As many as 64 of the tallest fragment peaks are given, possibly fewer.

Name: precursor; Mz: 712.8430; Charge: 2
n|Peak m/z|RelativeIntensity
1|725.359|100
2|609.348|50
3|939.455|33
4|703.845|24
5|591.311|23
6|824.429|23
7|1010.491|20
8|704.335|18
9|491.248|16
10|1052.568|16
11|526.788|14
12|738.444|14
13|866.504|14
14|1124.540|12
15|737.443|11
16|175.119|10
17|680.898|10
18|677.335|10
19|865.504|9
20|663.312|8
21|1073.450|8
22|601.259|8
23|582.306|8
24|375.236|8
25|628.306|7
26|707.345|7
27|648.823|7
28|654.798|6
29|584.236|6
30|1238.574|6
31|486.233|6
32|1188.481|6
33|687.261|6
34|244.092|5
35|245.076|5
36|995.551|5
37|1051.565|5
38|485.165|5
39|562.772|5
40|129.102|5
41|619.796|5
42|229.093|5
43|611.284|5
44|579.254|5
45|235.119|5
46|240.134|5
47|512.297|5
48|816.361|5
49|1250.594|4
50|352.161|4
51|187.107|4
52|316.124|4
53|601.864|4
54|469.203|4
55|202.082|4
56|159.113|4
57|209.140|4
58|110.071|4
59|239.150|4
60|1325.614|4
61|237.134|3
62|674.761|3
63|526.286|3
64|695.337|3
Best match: VSNNADVPHSQEK - 99%
Mods: none
Chemical formula: C58H93N19O23
Theoretical neutral mass: 1423.6692 Da
Intensity explained: 55%
Bond coverage: 9 of 12
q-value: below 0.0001
Taxon: Toxoplasma gondii
Precursor neutral mass: 1423.671 Da
Marked peaks: 110.071 imm. H, 129.102 y1-H2O, 159.113 a2, 187.107 b2, 202.082 internal SN, 229.093 internal NN, 235.119 internal PH, 316.124 internal SNN, 469.203 b5-NH3, 486.233 b5, 491.248 y4, 562.772 y10^2, 579.254 internal PHSQE, 584.236 b6-NH3, 601.259 b6, 611.284 y5-NH3, 619.796 y11^2, 628.306 y5, 654.798 y12-NH3^2, 663.312 y12^2, 703.845 precursor-H2O^2, 704.335 precursor-NH3^2, 707.345 y6-H2O, 725.359 y6, 824.429 y7, 939.455 y8, 1010.491 y9, 1124.540 y10, 1238.574 y11, 1325.614 y12

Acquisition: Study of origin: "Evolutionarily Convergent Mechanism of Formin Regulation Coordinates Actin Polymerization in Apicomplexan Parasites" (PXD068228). The biological material was derived from Toxoplasma gondii ME49. Sample details: strain: ME49; extract: in-gel tryptic digest. The digesting enzyme was trypsin. The instrument in this experiment was Orbitrap Eclipse.